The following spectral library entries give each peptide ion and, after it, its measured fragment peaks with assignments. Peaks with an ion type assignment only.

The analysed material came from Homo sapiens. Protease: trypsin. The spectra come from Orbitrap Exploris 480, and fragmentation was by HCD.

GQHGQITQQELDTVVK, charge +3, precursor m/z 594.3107
(129.102;61.1) y1-H2O
(130.086;42.3) y1-NH3
(147.113;100.0) y1
(246.182;30.9) y2
(323.146;25.1) b3
(361.682;32.9) b7 2+
(446.297;28.5) y4
(508.226;41.3) b5
(561.325;54.2) y5
(621.312;62.1) b6
(674.408;65.2) y6
(704.348;33.0) b7-H2O
(722.357;31.0) b7
(803.450;86.8) y7
(833.383;52.7) b8-NH3
(850.418;35.9) b8
(914.485;31.9) y8-NH3
(931.510;59.2) y8
(1042.542;22.5) y9-NH3
(1059.567;24.7) y9
How sure: 99%

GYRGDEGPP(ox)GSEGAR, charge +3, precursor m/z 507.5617
(136.076;21.4) immonium Y
(175.119;13.2) y1
(368.157;5.0) b7 2+
(393.690;22.9) y8 2+
(416.684;12.4) b8 2+
(519.253;6.0) y5
(549.244;7.8) b5
(576.275;12.5) y6
(678.285;12.3) b6
(689.321;100.0) y7
(707.311;6.3) a7
(735.306;80.8) b7
How sure: 90%